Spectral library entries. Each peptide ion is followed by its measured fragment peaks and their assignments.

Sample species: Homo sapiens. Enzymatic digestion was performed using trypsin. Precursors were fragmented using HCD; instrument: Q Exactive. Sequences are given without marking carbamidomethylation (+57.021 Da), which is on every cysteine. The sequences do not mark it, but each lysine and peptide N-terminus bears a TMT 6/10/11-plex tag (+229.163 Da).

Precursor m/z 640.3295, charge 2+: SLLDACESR
102.055 10 E immonium
110.072 100
112.087 10 R-17 immonium
115.087 6
116.071 7
133.043 11 C(cam) immonium
156.077 64
158.093 14 y1-17
166.062 5
175.119 35 y1
175.157 6
188.160 6
207.124 8
223.157 7
230.171 69 tag ion
235.119 67
245.125 7 y2-17
251.151 11
253.130 74
258.157 6
262.151 40 y2
289.208 6 a1
317.204 18 b1
319.142 4
337.151 58
343.256 5
376.276 18
402.292 8 a2
430.287 23 b2
450.237 10
505.321 11
543.373 11 b3
564.844 6
606.856 7
607.357 9
607.855 39
622.263 46 y5
634.362 9
658.399 52 b4
729.437 15 b5
731.415 48
737.287 7 y6
788.438 8
798.459 6
832.462 18
842.462 5
861.463 6
872.437 4
889.460 9 b6
945.549 7
963.447 6 y8
1018.507 6 b7
1050.496 7
1051.487 5
1056.583 8
1057.579 11
1060.562 5
1105.526 7
1106.510 6
1107.528 6
1121.532 8
1122.537 21
1123.531 24
1124.536 24
Estimated probability: 99%